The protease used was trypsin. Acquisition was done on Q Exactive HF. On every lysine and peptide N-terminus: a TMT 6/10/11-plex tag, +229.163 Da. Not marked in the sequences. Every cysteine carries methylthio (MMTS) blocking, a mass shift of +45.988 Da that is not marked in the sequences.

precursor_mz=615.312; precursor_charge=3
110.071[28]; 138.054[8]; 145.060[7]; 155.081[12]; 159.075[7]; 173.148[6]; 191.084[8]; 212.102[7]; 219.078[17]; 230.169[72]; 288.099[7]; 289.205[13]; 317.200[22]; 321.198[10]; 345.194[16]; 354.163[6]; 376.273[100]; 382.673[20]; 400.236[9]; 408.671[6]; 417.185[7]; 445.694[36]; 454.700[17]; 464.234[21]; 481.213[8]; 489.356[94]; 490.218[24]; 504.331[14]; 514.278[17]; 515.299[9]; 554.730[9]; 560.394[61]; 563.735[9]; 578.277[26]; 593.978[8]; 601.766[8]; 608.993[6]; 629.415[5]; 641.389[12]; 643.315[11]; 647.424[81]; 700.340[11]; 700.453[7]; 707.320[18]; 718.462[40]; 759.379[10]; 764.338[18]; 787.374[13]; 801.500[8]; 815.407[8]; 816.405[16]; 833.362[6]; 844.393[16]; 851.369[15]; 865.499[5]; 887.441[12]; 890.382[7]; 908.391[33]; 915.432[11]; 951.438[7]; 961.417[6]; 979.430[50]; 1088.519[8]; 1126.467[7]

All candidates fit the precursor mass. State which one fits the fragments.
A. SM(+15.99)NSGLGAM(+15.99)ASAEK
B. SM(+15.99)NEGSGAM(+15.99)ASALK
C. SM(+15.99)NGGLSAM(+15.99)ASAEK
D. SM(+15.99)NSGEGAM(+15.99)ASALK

B: SM(+15.99)NEGSGAM(+15.99)ASALK. Per candidate, the matched b and y ions number 4 for A, 15 for B, 4 for C and 13 for D.

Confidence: secure
Fragment assignments:
145.060 → int GS
159.075 → int AS
191.084 → int AM(+15.99)-CO
219.078 → int AM(+15.99)
230.169 → cleaved tag
289.205 → a1+
317.200 → b1+
376.273 → y1+
400.236 → b2-CH4SO+
464.234 → b2+
489.356 → y2+
514.278 → b3-CH4SO+
560.394 → y3+
578.277 → b3+
593.978 → parent-CH4SO+++
629.415 → y4-H2O+
647.424 → y4+
700.340 → b5-CH4SO+
700.453 → y5-H2O+
707.320 → b4+
718.462 → y5+
764.338 → b5+
787.374 → b6-CH4SO+
801.500 → y6-CH4SO+
833.362 → b6-H2O+
844.393 → b7-CH4SO+
851.369 → b6+
865.499 → y6+
890.382 → b7-H2O+
908.391 → b7+
915.432 → b8-CH4SO+
951.438 → a8+
961.417 → b8-H2O+
979.430 → b8+
1126.467 → b9+